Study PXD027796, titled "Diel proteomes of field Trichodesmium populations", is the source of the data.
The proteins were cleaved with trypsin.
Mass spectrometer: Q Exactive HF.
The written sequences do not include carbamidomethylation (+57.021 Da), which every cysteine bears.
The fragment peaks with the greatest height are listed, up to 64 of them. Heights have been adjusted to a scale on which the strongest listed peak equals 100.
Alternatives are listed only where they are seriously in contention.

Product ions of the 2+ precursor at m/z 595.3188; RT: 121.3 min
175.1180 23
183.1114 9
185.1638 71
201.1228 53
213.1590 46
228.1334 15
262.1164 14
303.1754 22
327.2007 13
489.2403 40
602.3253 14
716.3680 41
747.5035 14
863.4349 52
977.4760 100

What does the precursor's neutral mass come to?
1188.623 Da = 2 × (m/z − 1.00728).

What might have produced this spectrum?
VLNFNLGEQR, very high, 99%

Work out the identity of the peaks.
175.12 y(1) +R, 303.18 y(2) +Q, 489.24 y(4) +GE, 602.33 y(5) +L, 716.37 y(6) +N, 863.43 y(7) +F, 977.48 y(8) +N, 213.16 b(2) +VL, 327.20 b(3) +N, 185.16 a(2), 228.13 int. LN, 262.12 int. NF

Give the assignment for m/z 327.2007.
Peak m/z 327.2007 -> b(3): the first 3 residues (VLN), charge 1+.

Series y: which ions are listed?
y1, y2, y4, y5, y6, y7 and y8.

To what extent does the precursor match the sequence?
The m/z should be 595.3198 in theory, so the error is -1.7 ppm.

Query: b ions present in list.
b2 and b3.